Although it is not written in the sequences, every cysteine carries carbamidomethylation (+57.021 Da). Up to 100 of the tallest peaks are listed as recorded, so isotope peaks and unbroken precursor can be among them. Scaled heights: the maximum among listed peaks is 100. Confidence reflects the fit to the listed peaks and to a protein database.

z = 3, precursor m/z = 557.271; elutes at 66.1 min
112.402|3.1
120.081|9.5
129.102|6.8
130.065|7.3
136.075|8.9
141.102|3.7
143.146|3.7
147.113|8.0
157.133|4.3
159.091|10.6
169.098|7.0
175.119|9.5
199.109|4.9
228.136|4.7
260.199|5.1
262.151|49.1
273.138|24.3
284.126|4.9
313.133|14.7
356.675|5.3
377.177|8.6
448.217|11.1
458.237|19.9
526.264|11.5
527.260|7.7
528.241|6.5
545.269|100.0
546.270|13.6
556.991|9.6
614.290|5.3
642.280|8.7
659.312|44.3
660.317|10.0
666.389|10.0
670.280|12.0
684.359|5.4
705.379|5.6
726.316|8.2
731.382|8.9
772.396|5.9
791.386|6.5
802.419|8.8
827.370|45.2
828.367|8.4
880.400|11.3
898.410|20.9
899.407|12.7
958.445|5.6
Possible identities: {"TPAGQAWDALNPADSR": 0.99}
Calculated mass: 1668.7856 Da
Share of listed intensity explained: 71%
Cleavages seen: 10 of 15
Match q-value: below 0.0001
Species: Toxoplasma gondii
Observed mass: 1668.791 Da
Order taken from the database: T1-P2, A3-A6, W7-D8
Annotation: 141.102 [int(PA-CO)], 159.091 [immonium W], 169.098 [int(PA)], 175.119 [y1], 199.109 [b2], 228.136 [int(LN)], 262.151 [y2], 273.138 [y5^2+], 284.126 [int(PAD)], 377.177 [y3], 448.217 [y4], 526.264 [b6], 527.260 [y5-H2O], 528.241 [y5-NH3], 545.269 [y5], 546.270 [y5 isotope], 642.280 [y6-NH3], 659.312 [y6], 660.317 [y6 isotope], 772.396 [y7], 827.370 [b8], 828.367 [b8 isotope], 880.400 [b9-H2O], 898.410 [b9], 899.407 [b9 isotope]

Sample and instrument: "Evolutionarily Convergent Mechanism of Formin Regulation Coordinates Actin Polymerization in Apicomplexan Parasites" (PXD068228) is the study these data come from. Sample from Toxoplasma gondii ME49. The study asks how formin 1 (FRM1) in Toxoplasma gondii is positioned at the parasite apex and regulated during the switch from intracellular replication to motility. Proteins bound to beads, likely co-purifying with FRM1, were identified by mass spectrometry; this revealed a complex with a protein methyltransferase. Conditions of this sample: strain: ME49; extract: in-gel tryptic digest. Peptides were produced with trypsin as the protease. Instrument used: Orbitrap Eclipse.